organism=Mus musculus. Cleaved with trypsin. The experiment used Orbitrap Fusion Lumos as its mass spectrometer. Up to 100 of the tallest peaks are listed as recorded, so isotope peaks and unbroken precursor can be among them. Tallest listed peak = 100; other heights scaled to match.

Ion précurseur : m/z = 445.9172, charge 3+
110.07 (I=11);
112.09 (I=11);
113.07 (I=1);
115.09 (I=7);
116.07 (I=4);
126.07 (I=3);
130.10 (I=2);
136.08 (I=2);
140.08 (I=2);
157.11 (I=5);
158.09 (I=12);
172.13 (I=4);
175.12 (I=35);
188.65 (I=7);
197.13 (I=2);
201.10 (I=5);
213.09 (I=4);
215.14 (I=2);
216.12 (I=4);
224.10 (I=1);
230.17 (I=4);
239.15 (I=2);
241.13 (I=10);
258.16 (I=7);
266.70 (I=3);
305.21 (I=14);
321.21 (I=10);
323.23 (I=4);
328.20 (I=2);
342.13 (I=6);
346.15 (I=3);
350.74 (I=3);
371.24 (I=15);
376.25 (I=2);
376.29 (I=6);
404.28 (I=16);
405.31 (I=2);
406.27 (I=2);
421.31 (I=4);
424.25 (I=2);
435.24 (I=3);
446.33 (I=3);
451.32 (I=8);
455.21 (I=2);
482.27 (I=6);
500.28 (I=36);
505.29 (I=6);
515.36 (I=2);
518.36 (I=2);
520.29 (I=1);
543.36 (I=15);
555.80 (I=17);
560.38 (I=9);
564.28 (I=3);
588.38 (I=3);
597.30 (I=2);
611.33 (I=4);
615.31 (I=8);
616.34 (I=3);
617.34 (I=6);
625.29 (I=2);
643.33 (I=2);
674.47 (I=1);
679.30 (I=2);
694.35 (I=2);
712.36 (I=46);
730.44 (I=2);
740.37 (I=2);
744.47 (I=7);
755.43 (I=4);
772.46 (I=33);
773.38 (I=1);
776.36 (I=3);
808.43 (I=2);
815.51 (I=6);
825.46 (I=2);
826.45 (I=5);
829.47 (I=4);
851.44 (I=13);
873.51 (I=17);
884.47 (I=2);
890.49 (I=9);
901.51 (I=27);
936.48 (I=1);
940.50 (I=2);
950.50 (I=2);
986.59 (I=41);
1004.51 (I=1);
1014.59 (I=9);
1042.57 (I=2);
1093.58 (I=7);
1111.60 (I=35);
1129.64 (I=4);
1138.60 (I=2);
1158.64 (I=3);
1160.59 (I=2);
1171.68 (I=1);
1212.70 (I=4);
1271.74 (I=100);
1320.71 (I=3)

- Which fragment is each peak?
  175.12 y1, 435.24 y3, 564.28 y4, 679.30 y5, 776.36 y6, 404.28 b1, 560.38 b2, 772.46 b4, 901.51 b5, 1014.59 b6, 157.11 y1-18, 158.09 y1-17, 258.16 y2-64, 371.24 y3-64, 500.28 y4-64, 615.31 y5-64, 712.36 y6-64, 543.36 b2-17, 755.43 b4-17, 884.47 b5-17, 376.29 a1, 744.47 a4, 873.51 a5, 986.59 a6, 342.13 int. PDE, 455.21 int. PDEI, 112.09 immonium R-17, 305.21 tag ion

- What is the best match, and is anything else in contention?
  (+304.21)-VRPDEIM(+15.99)R - 99%